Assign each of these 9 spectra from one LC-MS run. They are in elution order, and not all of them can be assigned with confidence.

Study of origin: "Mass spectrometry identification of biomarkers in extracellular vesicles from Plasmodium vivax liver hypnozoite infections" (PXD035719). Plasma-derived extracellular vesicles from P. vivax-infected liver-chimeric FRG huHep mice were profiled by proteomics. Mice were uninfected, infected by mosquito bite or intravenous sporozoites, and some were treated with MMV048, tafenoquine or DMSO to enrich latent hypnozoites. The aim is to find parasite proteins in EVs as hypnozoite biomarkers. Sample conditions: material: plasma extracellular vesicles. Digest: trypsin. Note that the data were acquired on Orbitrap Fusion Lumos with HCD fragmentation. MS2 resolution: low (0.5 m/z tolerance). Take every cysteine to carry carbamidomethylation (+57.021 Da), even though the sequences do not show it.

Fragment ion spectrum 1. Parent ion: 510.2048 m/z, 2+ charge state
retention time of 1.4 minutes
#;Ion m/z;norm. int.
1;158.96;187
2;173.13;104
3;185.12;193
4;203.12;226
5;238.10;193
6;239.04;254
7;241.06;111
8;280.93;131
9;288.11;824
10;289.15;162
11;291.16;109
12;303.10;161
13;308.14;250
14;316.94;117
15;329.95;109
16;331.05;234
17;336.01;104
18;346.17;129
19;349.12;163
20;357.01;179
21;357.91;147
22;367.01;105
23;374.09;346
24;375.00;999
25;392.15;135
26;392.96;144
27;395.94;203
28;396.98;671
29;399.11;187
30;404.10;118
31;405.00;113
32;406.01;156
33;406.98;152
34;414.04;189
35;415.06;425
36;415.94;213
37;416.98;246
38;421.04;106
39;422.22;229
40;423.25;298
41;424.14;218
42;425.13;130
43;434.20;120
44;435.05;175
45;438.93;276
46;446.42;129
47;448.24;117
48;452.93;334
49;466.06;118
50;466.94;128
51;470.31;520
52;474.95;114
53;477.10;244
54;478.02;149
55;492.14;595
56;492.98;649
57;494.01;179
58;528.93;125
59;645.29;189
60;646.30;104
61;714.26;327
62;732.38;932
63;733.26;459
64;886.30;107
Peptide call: DGGSRGDSPGD
Confidence: 0.99
Close rivals: none
Assigned peaks:
| m/z | ion |
|---|---|
| 173.13 | b2 |
| 288.11 | y3 |
| 316.94 | b4 |
| 375.00 | y4 |
| 452.93 | y10^2 |
| 645.29 | b7 |
| 646.30 | b7 isotope |
| 714.26 | b8-H2O |
| 732.38 | b8 |
| 733.26 | b8 isotope |
| 886.30 | b10 |

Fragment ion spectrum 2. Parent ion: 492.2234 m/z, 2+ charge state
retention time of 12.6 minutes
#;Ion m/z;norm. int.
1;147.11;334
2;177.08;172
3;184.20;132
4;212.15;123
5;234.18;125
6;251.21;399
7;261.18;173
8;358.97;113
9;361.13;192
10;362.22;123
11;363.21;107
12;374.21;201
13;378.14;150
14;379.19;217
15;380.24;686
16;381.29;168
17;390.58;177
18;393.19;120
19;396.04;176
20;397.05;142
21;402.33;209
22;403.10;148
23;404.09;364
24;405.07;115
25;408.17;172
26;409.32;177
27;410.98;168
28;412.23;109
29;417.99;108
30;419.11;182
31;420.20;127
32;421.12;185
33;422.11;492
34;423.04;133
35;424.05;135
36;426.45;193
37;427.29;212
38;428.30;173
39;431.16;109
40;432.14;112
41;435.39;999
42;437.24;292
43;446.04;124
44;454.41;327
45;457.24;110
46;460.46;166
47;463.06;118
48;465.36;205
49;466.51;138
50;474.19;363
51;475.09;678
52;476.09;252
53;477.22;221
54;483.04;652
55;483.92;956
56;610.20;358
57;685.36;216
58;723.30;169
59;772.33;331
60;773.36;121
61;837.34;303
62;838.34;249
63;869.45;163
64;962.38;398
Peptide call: NPSSSDINK and a sodium ion in place of a proton (+21.982 Da), position not fixed by the fragments
Confidence: 0.90
Close rivals: none
Assigned peaks:
| m/z | ion |
|---|---|
| 147.11 | y1 |
| 184.20 | a2 |
| 212.15 | b2 |
| 261.18 | y2 |
| 374.21 | y3 |
| 435.39 | y8^2 |
| 483.04 | p-H2O^2 |
| 610.20 | b6 |
| 685.36 | y6 |
| 723.30 | b7 |
| 772.33 | y7 |
| 773.36 | y7 isotope |
| 837.34 | b8 |
| 869.45 | y8 |

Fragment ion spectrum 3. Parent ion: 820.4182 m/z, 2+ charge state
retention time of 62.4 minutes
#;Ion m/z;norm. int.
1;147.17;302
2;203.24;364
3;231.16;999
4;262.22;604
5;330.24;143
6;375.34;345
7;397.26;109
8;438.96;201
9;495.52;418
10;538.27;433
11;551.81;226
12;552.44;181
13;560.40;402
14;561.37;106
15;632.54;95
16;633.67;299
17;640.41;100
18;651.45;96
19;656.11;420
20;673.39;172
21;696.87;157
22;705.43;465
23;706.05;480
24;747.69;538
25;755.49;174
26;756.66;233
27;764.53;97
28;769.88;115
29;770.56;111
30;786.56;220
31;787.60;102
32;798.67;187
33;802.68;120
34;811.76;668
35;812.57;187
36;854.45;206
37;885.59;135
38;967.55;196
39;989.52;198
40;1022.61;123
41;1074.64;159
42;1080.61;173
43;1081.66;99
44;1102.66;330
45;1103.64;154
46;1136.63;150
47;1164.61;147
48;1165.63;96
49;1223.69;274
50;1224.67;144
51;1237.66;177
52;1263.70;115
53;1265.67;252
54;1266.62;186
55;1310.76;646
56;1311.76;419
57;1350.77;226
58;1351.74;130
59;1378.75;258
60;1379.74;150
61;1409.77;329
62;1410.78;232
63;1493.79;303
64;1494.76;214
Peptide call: no peptide assigned

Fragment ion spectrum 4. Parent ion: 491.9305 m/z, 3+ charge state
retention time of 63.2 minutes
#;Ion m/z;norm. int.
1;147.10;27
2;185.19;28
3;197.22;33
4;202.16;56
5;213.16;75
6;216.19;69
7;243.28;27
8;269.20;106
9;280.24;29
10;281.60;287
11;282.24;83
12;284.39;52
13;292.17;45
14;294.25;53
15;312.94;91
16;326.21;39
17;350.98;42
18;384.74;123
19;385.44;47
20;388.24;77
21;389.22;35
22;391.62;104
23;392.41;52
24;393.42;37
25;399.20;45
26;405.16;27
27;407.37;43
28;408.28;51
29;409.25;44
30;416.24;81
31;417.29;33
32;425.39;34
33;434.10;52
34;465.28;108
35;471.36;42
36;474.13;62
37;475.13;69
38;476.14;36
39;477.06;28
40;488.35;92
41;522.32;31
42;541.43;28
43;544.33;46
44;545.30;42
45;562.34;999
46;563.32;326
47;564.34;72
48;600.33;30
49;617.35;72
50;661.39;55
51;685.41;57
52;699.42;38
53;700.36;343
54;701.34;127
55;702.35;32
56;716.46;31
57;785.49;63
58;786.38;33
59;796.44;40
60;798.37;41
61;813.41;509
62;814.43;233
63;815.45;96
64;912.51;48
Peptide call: M[Dioxidation]KPVPDLVPGNFK
Confidence: 0.90
Close rivals: none
Assigned peaks:
| m/z | ion |
|---|---|
| 147.10 | y1 |
| 281.60 | y5^2 |
| 292.17 | b2 |
| 294.25 | y2 |
| 407.37 | b7^2 |
| 408.28 | y3 |
| 465.28 | y4 |
| 488.35 | b4 |
| 544.33 | y5-H2O |
| 562.34 | y5 |
| 563.32 | y5 isotope |
| 661.39 | y6 |
| 700.36 | b6 |
| 701.34 | b6 isotope |
| 813.41 | b7 |
| 814.43 | b7 isotope |
| 912.51 | b8 |

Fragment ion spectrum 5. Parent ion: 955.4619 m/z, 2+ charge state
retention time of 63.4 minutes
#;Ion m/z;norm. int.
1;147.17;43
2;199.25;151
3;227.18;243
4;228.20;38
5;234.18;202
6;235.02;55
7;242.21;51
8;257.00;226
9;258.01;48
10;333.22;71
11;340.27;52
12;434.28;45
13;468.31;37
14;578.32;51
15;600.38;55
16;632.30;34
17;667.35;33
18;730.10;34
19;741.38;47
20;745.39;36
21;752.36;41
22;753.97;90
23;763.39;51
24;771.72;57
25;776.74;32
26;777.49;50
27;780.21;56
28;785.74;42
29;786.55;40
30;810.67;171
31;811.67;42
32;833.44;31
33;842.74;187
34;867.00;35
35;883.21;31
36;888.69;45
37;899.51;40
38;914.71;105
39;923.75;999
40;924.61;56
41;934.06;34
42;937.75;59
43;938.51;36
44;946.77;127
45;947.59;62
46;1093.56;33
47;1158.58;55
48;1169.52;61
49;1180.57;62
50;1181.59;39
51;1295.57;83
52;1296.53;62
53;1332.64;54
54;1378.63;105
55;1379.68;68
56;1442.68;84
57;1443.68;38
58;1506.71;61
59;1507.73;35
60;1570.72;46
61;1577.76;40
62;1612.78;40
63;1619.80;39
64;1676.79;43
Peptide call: LLLQM[Oxidation]DSSATAYGSTVSK, carrying a sodium ion in place of a proton (+21.982 Da) at an undetermined site
Confidence: 0.90
Close rivals: none
Assigned peaks:
| m/z | ion |
|---|---|
| 147.17 | y1 |
| 199.25 | a2 |
| 227.18 | b2 |
| 234.18 | y2 |
| 333.22 | y3 |
| 340.27 | b3 |
| 434.28 | y4 |
| 468.31 | b4 |
| 578.32 | y6 |
| 741.38 | y7 |
| 752.36 | b6 |
| 842.74 | y16^2 |
| 946.77 | p-H2O^2 |
| 1158.58 | y12 |
| 1169.52 | b11 |
| 1295.57 | y13 |
| 1296.53 | y13 isotope |
| 1332.64 | b12 |
| 1442.68 | y14 |
| 1443.68 | y14 isotope |
| 1570.72 | y15 |
| 1577.76 | b15 |
| 1676.79 | b16 |

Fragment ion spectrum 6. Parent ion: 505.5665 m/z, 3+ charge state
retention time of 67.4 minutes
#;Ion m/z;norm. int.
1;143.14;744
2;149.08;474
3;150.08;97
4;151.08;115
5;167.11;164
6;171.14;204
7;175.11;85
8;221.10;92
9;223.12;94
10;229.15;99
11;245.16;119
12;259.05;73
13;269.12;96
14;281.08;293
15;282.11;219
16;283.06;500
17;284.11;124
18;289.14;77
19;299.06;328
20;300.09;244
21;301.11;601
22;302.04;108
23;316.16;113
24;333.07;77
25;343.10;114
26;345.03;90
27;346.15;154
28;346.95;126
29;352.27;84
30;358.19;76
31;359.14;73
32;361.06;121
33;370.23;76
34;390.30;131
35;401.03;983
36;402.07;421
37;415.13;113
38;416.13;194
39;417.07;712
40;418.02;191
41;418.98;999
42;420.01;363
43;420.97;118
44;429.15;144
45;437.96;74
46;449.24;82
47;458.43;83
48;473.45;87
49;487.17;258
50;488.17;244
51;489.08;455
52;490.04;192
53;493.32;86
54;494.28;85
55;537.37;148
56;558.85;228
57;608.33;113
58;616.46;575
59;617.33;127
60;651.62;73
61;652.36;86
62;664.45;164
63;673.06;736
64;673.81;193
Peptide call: GLIDEANQDFTNR and a sodium ion in place of a proton (+21.982 Da), position not fixed by the fragments
Confidence: 0.90
Close rivals: none
Assigned peaks:
| m/z | ion |
|---|---|
| 143.14 | a2 |
| 171.14 | b2 |
| 175.11 | y1 |
| 289.14 | y2 |
| 390.30 | y3 |
| 537.37 | y4 |
| 558.85 | y9^2 |
| 616.46 | y10^2 |
| 673.06 | y11^2 |

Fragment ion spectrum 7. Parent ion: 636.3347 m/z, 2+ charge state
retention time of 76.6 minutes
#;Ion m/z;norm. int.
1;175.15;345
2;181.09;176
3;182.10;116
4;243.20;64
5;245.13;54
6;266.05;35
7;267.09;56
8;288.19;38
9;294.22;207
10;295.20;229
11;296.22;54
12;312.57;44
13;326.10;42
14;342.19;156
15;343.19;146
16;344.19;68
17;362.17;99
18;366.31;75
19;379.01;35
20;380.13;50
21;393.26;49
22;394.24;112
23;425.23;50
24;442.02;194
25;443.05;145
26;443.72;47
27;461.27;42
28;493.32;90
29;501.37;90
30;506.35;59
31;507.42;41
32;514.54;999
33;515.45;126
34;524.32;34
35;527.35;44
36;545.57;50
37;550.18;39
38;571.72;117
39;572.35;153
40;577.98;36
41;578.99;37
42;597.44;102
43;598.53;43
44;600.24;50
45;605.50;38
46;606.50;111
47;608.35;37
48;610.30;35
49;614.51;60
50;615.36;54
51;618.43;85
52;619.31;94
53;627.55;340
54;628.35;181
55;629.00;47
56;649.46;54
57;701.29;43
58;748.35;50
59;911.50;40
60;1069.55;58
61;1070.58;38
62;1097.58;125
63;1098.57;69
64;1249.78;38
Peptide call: unknown

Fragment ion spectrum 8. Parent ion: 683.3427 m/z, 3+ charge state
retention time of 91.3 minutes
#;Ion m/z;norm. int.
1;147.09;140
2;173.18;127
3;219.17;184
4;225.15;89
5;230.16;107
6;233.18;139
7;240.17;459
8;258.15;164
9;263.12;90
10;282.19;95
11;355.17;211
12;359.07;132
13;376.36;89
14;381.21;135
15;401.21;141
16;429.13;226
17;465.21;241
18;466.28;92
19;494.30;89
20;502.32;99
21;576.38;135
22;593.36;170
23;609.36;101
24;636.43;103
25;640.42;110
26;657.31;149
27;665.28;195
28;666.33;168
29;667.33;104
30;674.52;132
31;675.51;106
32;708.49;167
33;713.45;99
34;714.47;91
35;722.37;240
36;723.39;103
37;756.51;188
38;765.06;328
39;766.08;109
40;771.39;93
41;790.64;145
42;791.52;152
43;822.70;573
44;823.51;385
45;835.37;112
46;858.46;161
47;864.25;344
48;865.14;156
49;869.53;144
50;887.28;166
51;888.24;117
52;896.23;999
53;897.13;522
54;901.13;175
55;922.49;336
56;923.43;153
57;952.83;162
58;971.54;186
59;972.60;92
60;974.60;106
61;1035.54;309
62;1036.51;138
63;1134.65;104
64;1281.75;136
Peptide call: GSIFN[Deamidated]LGSHVLSLEQGNM[Oxidation]K
Confidence: 0.95
Close rivals: none
Assigned peaks:
| m/z | ion |
|---|---|
| 147.09 | y1 |
| 230.16 | a3 |
| 233.18 | y4^2 |
| 240.17 | b3-H2O |
| 258.15 | b3 |
| 465.21 | y4 |
| 466.28 | y4 isotope |
| 502.32 | b5-H2O |
| 593.36 | y5 |
| 636.43 | y11^2 |
| 708.49 | y13^2 |
| 722.37 | y6 |
| 723.39 | y6 isotope |
| 765.06 | y14^2 |
| 822.70 | y15^2 |
| 835.37 | y7 |
| 896.23 | y16^2 |
| 922.49 | y8 |
| 923.43 | y8 isotope |
| 952.83 | y17^2 |
| 1035.54 | y9 |
| 1036.51 | y9 isotope |
| 1134.65 | y10 |

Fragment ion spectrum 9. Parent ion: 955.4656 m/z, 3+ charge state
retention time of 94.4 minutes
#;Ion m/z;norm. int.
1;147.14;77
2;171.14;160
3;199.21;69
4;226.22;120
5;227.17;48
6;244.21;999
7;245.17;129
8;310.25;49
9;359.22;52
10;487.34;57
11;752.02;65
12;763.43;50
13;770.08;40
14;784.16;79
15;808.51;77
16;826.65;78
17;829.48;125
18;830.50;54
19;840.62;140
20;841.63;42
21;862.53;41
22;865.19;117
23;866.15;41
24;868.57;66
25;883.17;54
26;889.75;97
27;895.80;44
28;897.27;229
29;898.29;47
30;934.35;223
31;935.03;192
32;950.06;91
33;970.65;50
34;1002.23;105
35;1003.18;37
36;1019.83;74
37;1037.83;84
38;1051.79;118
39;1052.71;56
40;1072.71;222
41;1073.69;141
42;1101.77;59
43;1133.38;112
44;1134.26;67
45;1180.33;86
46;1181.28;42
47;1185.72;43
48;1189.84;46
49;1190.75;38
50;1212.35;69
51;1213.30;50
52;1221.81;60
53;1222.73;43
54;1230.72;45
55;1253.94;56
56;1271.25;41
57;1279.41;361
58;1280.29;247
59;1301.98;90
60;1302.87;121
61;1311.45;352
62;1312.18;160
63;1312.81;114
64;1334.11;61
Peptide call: VVSM[Oxidation]DENFHPLNELIPLVYIQDPK plus a calcium ion in place of two protons (+37.947 Da), site not determined
Confidence: 0.85
Close rivals: none
Assigned peaks:
| m/z | ion |
|---|---|
| 147.14 | y1 |
| 171.14 | a2 |
| 199.21 | b2 |
| 226.22 | y2-H2O |
| 244.21 | y2 |
| 359.22 | y3 |
| 487.34 | y4 |
| 763.43 | y6 |
| 784.16 | b13^2 |
| 829.48 | b7 |
| 830.50 | b7 isotope |
| 840.62 | b14^2 |
| 862.53 | y7 |
| 889.75 | y22^3 |
| 897.27 | b15^2 |
| 1002.23 | b17^2 |
| 1051.79 | b18^2 |
| 1072.71 | y9 |
| 1073.69 | y9 isotope |
| 1133.38 | b19^2 |
| 1185.72 | y10 |
| 1189.84 | b20^2 |
| 1253.94 | b21^2 |
| 1311.45 | b22^2 |